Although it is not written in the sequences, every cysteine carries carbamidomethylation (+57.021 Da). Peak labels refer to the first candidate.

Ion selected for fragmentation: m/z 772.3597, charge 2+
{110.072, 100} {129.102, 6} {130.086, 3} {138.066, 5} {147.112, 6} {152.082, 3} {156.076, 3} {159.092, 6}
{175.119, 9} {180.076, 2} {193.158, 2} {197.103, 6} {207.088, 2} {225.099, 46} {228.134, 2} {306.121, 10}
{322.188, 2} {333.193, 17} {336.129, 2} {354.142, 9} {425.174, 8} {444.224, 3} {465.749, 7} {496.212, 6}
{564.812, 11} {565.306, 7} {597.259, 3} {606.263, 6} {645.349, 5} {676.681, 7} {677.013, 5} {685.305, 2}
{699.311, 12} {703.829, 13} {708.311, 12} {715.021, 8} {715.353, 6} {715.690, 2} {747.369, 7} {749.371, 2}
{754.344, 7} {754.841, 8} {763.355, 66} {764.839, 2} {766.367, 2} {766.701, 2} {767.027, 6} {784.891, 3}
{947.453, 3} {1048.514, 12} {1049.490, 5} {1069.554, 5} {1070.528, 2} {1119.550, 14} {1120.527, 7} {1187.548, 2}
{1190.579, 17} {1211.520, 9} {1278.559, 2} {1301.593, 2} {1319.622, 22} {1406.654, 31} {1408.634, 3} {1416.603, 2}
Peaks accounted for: {"147.112": "y1", "333.193": "y2", "747.369": "y5", "947.453": "y7", "1048.514": "y8", "1119.550": "y9", "1190.579": "y10", "1319.622": "y11", "1406.654": "y12", "703.829": "y12++", "225.099": "b2", "354.142": "b3", "425.174": "b4", "496.212": "b5", "597.259": "b6", "1211.520": "b11", "606.263": "b11++", "699.311": "b12++", "129.102": "y1-H2O", "130.086": "y1-NH3", "444.224": "y3-H2O", "1301.593": "y11-H2O", "207.088": "b2-H2O", "336.129": "b3-H2O", "197.103": "a2", "763.355": "precursor-H2O++", "110.072": "immonium H", "159.092": "immonium W"}
Call: HSEAATAQ(+0.98)REEWK
Estimated confidence: very strong, 99%
Alternatives: none found
Mods: deamidation on Q8; Chemical formula: C65H98N20O24; Explained intensity: 72%; Bonds covered: 9 of 12; From protein: Heterogeneous nuclear ribonucleoprotein D0 (HNRNPD, Q14103); Species: Homo sapiens; Observed mass: 1542.705 Da; Residues the ladder does not order: A7-Q8, R9-E11

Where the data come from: This sample is of Homo sapiens origin. Conditions of this sample: material: cells; extract: HLA class I bound peptides (immunoprecipitation); fraction: SCX fraction 2. The technique used to fragment the peptides was HCD.